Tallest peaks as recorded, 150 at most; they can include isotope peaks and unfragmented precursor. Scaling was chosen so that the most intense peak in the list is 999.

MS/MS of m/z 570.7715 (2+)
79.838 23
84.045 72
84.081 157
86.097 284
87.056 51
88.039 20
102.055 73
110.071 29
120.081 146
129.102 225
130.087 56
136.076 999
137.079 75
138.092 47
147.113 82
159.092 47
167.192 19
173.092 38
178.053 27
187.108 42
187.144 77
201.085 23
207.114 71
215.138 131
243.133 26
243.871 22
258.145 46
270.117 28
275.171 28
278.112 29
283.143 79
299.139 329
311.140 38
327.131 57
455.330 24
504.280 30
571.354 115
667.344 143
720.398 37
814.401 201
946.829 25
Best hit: YYFYTQQK
P(correct): 0.99
Chemical formula: C56H73N11O15
Calculated mass: 1139.5288 Da
Precursor mass error: -0.3 ppm
Matched intensity: 68%
Protein match: Hypothetical lipoprotein (Fjoh_3505, A5FE45)
Location: 195-202
Species: Flavobacterium johnsoniae
Peaks accounted for: 84.045 is imm(Q-NH3), 84.081 is imm(K-NH3), 120.081 is imm(F), 129.102 is y1-H2O, 130.087 is y1-NH3, 136.076 is imm(Y), 137.079 is imm(Y) 13C, 147.113 is y1, 258.145 is y2-NH3, 275.171 is y2, 283.143 is int(YF-CO), 299.139 is a2, 311.140 is int(YF), 327.131 is b2, 504.280 is y4, 667.344 is y5, 814.401 is y6

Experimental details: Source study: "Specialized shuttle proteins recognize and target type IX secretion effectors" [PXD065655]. Source organism: Flavobacterium johnsoniae. The sample: strain: CJ1827 (streptomycin-resistant derivative of ATCC 17061); material: cell lysate; medium: Casitone Yeast Extract (CYE); extract: anti-GFP co-immunoprecipitation after DSSO cross-linking. enzyme=trypsin. The measurements were made on Q Exactive Plus. Where isotope peaks gave a fragment's charge, it was converted to its singly charged m/z.